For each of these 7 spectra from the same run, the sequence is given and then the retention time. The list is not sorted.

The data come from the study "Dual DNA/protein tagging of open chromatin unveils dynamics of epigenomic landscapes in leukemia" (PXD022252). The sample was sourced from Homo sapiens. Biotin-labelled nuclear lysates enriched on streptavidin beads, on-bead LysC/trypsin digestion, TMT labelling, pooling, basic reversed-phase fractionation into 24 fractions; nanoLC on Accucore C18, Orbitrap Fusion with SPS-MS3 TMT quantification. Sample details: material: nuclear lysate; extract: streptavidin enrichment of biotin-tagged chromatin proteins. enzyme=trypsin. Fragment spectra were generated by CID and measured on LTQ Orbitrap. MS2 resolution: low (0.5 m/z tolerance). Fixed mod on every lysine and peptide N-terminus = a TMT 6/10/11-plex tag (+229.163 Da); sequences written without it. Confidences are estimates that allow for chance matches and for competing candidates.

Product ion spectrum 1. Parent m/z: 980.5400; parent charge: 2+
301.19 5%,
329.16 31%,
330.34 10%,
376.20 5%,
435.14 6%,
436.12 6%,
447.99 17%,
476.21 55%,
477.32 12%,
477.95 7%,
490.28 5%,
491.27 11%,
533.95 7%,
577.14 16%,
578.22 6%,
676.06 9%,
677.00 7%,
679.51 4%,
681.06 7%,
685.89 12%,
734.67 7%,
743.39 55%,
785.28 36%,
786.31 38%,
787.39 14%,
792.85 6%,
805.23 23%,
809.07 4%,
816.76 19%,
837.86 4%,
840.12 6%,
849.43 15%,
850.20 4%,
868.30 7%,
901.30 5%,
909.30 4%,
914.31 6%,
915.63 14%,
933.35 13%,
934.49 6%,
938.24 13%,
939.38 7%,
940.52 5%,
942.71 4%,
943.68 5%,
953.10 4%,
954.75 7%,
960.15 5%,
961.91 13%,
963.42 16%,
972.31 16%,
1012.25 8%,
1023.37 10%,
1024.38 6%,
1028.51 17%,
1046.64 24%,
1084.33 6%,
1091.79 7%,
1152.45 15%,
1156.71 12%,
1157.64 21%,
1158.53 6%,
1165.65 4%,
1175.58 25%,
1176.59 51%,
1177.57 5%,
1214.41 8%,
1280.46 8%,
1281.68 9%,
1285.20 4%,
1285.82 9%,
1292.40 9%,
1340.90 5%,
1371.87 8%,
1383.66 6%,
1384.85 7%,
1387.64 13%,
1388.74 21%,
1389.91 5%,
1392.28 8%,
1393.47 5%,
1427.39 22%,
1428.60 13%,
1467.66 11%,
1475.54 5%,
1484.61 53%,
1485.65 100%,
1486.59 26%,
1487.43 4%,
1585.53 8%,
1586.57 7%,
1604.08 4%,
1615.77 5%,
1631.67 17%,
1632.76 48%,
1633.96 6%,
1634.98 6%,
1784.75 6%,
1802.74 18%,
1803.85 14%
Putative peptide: VFPPDEIEQVSNK [near certain, 99%]
Explained peaks:
* 376.20 = y1
* 490.28 = y2
* 577.14 = y3
* 676.06 = y4
* 933.35 = y6
* 1046.64 = y7
* 1175.58 = y8
* 1387.64 = y10
* 1484.61 = y11
* 743.39 = y11++
* 1631.67 = y12
* 816.76 = y12++
* 329.16 = b1
* 476.21 = b2
* 785.28 = b5
* 914.31 = b6
* 1156.71 = b8
* 1383.66 = b10
* 786.31 = y5-H2O
* 1028.51 = y7-H2O
* 1157.64 = y8-H2O
* 1467.66 = y11-NH3
* 301.19 = a1
* 972.31 = precursor-NH3++
* 477.32 = b2 M+1
* 578.22 = y3 M+1
* 787.39 = y5-H2O M+1
* 934.49 = y6 M+1
Elution time: 54.9 minutes

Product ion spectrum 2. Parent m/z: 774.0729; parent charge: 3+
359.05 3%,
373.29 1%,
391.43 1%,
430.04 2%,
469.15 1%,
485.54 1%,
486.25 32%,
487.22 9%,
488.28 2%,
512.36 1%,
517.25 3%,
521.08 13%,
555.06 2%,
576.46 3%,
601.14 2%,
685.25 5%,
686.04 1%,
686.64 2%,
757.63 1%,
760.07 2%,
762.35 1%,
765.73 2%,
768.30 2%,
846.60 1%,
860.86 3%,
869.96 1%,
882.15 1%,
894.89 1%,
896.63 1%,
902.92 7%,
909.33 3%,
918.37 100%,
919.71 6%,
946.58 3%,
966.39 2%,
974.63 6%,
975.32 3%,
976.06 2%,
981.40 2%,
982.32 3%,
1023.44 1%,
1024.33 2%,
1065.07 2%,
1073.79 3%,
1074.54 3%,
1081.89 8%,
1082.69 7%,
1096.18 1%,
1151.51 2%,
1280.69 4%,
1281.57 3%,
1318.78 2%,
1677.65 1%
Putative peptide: EASPAPLAQGEPGREDLPTR [near certain, 99%]
Explained peaks:
* 486.25 = y4
* 521.08 = y9++
* 902.92 = y17++
* 981.40 = y19++
* 359.05 = b1
* 517.25 = b3
* 685.25 = b5
* 1280.69 = b11
* 860.86 = b15++
* 918.37 = b16++
* 974.63 = b17++
* 1073.79 = b19++
* 487.22 = y4 M+1
* 1281.57 = b11 M+1
Elution time: 21.8 minutes

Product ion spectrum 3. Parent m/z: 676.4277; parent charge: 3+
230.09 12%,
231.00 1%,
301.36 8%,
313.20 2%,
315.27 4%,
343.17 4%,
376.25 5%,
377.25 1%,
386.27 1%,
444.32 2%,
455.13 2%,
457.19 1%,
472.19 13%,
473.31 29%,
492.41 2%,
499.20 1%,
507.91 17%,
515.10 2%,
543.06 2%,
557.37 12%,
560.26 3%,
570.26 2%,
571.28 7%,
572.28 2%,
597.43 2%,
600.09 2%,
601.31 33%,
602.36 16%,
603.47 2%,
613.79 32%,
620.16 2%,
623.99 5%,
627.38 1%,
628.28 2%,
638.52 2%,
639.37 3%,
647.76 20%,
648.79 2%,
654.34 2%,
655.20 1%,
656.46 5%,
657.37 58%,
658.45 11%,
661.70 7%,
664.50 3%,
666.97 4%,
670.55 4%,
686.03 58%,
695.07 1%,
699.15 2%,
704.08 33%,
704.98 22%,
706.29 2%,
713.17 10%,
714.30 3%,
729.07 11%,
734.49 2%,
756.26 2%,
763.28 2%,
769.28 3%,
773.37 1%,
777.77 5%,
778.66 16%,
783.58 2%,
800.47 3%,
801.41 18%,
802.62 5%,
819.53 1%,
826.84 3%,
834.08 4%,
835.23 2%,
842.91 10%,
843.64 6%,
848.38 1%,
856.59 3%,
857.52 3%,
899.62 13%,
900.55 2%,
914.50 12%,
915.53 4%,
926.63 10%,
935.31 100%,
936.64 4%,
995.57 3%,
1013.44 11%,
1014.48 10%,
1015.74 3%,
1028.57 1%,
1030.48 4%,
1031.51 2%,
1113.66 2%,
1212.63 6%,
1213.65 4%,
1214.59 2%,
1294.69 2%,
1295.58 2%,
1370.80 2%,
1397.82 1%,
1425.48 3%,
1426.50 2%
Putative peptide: LEVTEIVKPSPK [near certain, 99%]
Explained peaks:
* 376.25 = y1
* 473.31 = y2
* 560.26 = y3
* 657.37 = y4
* 1113.66 = y6
* 557.37 = y6++
* 613.79 = y7++
* 729.07 = y9++
* 778.66 = y10++
* 842.91 = y11++
* 343.17 = b1
* 472.19 = b2
* 571.28 = b3
* 801.41 = b5
* 914.50 = b6
* 1013.44 = b7
* 1370.80 = b8
* 686.03 = b8++
* 734.49 = b9++
* 639.37 = y4-H2O
* 834.08 = y11-H2O++
* 654.34 = b4-H2O
* 995.57 = b7-H2O
* 315.27 = a1
* 377.25 = y1 M+1
* 572.28 = b3 M+1
* 658.45 = y4 M+1
* 915.53 = b6 M+1
Elution time: 53.4 minutes

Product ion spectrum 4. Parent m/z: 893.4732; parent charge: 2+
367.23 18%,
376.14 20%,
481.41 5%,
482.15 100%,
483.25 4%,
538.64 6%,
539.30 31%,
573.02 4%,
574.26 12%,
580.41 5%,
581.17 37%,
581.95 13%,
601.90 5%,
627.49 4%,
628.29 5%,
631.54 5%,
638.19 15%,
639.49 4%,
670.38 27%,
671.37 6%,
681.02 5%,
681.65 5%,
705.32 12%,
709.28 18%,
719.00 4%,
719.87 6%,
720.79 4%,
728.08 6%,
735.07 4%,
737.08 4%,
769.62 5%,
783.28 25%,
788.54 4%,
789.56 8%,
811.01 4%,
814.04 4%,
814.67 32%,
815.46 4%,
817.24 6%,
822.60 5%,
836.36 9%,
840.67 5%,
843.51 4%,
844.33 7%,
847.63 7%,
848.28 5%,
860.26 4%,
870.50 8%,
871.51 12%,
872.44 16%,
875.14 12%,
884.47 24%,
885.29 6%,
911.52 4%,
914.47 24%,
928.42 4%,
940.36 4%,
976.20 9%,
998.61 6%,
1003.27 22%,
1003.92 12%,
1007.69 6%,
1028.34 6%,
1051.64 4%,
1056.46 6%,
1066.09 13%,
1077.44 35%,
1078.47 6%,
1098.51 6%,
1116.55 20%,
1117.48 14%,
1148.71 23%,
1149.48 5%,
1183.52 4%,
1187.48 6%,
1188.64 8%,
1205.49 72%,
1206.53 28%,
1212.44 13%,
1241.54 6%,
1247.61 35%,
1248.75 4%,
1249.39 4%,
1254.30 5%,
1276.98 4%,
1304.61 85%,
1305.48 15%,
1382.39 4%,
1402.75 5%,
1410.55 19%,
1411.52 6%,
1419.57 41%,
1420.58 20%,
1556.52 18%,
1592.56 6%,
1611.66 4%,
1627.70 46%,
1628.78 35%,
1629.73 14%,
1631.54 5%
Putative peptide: HDVGAYMLMYK [near certain, 99%]
Explained peaks:
* 376.14 = y1
* 539.30 = y2
* 670.38 = y3
* 783.28 = y4
* 914.47 = y5
* 1077.44 = y6
* 1148.71 = y7
* 1205.49 = y8
* 1304.61 = y9
* 1419.57 = y10
* 367.23 = b1
* 482.15 = b2
* 581.17 = b3
* 638.19 = b4
* 709.28 = b5
* 872.44 = b6
* 1003.27 = b7
* 1116.55 = b8
* 1247.61 = b9
* 1410.55 = b10
* 1098.51 = b8-H2O
* 844.33 = a6
* 884.47 = precursor-H2O++
* 483.25 = b2 M+1
* 671.37 = y3 M+1
* 1078.47 = y6 M+1
* 1117.48 = b8 M+1
* 1206.53 = y8 M+1
* 1248.75 = b9 M+1
* 1305.48 = y9 M+1
* 1411.52 = b10 M+1
* 1420.58 = y10 M+1
Elution time: 47.1 minutes

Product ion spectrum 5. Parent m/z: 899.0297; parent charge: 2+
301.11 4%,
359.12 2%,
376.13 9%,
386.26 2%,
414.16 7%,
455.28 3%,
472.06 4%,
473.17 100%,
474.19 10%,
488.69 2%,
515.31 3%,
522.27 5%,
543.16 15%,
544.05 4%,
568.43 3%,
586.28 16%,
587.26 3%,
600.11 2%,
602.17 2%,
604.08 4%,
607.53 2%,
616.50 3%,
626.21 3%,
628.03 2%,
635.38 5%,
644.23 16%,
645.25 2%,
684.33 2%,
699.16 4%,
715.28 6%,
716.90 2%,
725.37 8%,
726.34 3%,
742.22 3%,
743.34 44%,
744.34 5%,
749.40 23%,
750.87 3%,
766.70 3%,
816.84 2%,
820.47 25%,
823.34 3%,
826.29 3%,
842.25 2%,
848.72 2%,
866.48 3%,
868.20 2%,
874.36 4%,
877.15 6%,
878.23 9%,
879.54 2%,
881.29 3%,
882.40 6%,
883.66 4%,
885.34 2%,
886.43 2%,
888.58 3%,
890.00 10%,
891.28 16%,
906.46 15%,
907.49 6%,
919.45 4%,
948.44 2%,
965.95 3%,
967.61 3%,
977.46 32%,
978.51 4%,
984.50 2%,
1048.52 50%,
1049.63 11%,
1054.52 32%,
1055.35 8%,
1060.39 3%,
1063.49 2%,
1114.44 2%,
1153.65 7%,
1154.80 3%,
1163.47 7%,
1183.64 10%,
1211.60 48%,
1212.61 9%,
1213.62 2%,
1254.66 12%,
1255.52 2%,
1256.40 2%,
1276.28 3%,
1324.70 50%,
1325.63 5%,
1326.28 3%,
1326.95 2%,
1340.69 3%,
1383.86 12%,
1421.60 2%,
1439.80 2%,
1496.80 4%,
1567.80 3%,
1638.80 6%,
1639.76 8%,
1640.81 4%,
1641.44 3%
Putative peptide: AIETVYAAYLPK [near certain, 99%]
Explained peaks:
* 376.13 = y1
* 473.17 = y2
* 586.28 = y3
* 749.40 = y4
* 820.47 = y5
* 891.28 = y6
* 1054.52 = y7
* 1153.65 = y8
* 1254.66 = y9
* 1383.86 = y10
* 1496.80 = y11
* 301.11 = b1
* 414.16 = b2
* 543.16 = b3
* 644.23 = b4
* 743.34 = b5
* 906.46 = b6
* 977.46 = b7
* 1048.52 = b8
* 1211.60 = b9
* 1324.70 = b10
* 359.12 = y1-NH3
* 455.28 = y2-H2O
* 626.21 = b4-H2O
* 725.37 = b5-H2O
* 386.26 = a2
* 515.31 = a3
* 715.28 = a5
* 1183.64 = a9
* 890.00 = precursor-H2O++
* 474.19 = y2 M+1
* 544.05 = b3 M+1
* 587.26 = y3 M+1
* 645.25 = b4 M+1
* 744.34 = b5 M+1
* 907.49 = b6 M+1
* 978.51 = b7 M+1
* 1049.63 = b8 M+1
* 1055.35 = y7 M+1
* 1154.80 = y8 M+1
* 1212.61 = b9 M+1
* 1255.52 = y9 M+1
* 1325.63 = b10 M+1
Elution time: 66.4 minutes

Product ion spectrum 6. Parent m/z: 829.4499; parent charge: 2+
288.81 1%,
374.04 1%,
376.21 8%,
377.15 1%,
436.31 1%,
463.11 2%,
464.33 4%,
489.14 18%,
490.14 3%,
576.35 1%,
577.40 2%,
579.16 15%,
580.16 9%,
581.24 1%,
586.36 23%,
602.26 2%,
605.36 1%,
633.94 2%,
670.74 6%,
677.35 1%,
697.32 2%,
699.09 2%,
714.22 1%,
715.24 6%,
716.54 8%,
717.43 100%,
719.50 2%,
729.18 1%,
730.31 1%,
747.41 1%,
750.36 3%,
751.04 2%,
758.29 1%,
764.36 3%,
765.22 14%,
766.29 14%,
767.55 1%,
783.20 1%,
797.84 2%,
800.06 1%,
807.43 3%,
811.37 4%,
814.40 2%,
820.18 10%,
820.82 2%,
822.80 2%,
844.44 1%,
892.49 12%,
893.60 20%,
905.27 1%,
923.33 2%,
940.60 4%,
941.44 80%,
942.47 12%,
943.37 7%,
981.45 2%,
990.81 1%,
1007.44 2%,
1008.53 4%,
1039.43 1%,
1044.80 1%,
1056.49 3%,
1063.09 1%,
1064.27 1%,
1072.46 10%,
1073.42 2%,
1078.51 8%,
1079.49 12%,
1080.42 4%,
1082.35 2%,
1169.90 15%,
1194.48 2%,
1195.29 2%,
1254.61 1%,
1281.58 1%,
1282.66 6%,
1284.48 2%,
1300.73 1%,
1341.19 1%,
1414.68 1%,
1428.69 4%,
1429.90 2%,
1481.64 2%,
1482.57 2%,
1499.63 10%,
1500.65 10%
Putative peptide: GSDLDPEEPIK [very likely, 90%]
Explained peaks:
* 376.21 = y1
* 586.36 = y3
* 715.24 = y4
* 941.44 = y6
* 1056.49 = y7
* 489.14 = b3
* 717.43 = b5
* 814.40 = b6
* 1072.46 = b8
* 1282.66 = b10
* 697.32 = y4-H2O
* 820.18 = precursor-H2O++
* 377.15 = y1 M+1
* 490.14 = b3 M+1
* 942.47 = y6 M+1
* 1073.42 = b8 M+1
Elution time: 27.9 minutes

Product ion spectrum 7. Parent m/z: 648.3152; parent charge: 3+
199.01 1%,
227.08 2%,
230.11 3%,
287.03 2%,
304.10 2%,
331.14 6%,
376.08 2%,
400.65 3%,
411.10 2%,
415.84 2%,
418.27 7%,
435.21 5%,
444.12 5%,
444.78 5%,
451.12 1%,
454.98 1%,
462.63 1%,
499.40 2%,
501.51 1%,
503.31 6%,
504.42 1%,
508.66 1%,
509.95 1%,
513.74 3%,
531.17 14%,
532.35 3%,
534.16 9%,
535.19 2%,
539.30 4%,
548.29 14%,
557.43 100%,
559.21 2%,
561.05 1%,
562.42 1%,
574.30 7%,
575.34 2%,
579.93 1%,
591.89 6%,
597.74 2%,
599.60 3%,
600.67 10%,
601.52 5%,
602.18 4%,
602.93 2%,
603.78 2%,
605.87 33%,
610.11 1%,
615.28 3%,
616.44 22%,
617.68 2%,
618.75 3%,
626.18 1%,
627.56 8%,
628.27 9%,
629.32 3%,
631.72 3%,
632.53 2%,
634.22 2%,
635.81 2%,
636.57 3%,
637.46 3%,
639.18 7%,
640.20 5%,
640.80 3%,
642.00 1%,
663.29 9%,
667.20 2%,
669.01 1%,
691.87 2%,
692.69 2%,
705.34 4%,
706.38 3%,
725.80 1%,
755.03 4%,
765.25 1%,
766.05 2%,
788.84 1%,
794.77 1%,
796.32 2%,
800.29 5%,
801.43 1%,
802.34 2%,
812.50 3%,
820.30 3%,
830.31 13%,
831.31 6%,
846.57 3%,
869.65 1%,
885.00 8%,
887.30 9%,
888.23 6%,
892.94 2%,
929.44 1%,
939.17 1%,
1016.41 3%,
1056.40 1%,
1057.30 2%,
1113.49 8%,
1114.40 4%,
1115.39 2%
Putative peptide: TSIDPSPESHEVMER [near certain, 99%]
Explained peaks:
* 304.10 = y2
* 534.16 = y4
* 663.29 = y5
* 800.29 = y6
* 887.30 = y7
* 444.12 = y7++
* 1016.41 = y8
* 1113.49 = y9
* 557.43 = y9++
* 600.67 = y10++
* 331.14 = b1
* 418.27 = b2
* 531.17 = b3
* 830.31 = b6
* 705.34 = b11++
* 820.30 = b13++
* 885.00 = b14++
* 548.29 = y9-H2O++
* 628.27 = b4-H2O
* 532.35 = b3 M+1
* 535.19 = y4 M+1
* 629.32 = b4-H2O M+1
* 801.43 = y6 M+1
* 831.31 = b6 M+1
* 888.23 = y7 M+1
* 1114.40 = y9 M+1
Elution time: 14.3 minutes